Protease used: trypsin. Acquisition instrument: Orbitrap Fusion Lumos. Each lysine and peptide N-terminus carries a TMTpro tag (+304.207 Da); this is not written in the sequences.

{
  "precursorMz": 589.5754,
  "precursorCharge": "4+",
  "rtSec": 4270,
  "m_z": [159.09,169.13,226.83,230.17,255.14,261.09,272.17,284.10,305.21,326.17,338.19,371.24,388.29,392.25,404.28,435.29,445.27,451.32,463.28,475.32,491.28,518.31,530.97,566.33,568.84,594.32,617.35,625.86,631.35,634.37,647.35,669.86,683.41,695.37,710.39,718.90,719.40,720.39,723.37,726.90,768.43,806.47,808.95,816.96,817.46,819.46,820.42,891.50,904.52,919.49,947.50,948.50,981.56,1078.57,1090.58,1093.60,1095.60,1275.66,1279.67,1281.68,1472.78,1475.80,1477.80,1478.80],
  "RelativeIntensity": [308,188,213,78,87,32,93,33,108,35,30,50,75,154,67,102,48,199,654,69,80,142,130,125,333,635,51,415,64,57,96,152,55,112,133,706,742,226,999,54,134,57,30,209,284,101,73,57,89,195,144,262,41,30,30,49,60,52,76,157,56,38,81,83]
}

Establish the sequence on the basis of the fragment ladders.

A precursor at m/z 589.5754 with charge 4+ means a neutral mass of 2354.272 Da.

y series read C-terminus first; origin at water plus a proton (19.018):
y2 272.17: +253.15 = tentatively P + R, order unknown
y3 371.24: +99.07 = V
y4 518.31: +147.07 = F
y5 647.35: +129.04 = E
What remains between the final y ion and the whole peptide (MH+)? 1707.93 = an open gap

b series (read from the N-terminus; start 1.007, a proton):
b1 392.25: +391.24 = S with the terminal +304.21
b2 463.28: +71.03 = A
b3 594.32: +131.04 = M
b4 723.37: +129.05 = E
b5 820.42: +97.05 = P
b6 919.49: +99.07 = V

Between the cleavages of b 919.49 and y 647.35, by the precursor mass: 789.45 = an open gap

So far the sequence reads SAMEPV{789.45}EFV{253.15}, with masses in place of the unread parts.

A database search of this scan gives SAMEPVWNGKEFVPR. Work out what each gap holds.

789.45 Da is WNGK[TMTpro], whose residues add up to 789.446.
253.15 Da is PR, whose residues add up to 253.154.
The peptide's calculated mass is 2354.270 Da.

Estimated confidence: 0.99
Peak annotations: 159.09 -> imm. W, 255.14 -> y2-NH3+, 261.09 -> int ME, 272.17 -> y2+, 305.21 -> tag ion, 326.17 -> int EPV, 371.24 -> y3+, 392.25 -> b1+, 435.29 -> a2+, 445.27 -> b2-H2O+, 463.28 -> b2+, 518.31 -> y4+, 566.33 -> a3+, 568.84 -> y7++, 594.32 -> b3+, 617.35 -> y8-NH3++, 625.86 -> y8++, 647.35 -> y5+, 695.37 -> a4+, 710.39 -> y9-NH3++, 718.90 -> y9++, 719.40 -> y9++ 13C, 723.37 -> b4+, 768.43 -> y10++, 816.96 -> y11++, 817.46 -> y11++ 13C, 820.42 -> b5+, 891.50 -> a6+, 919.49 -> b6+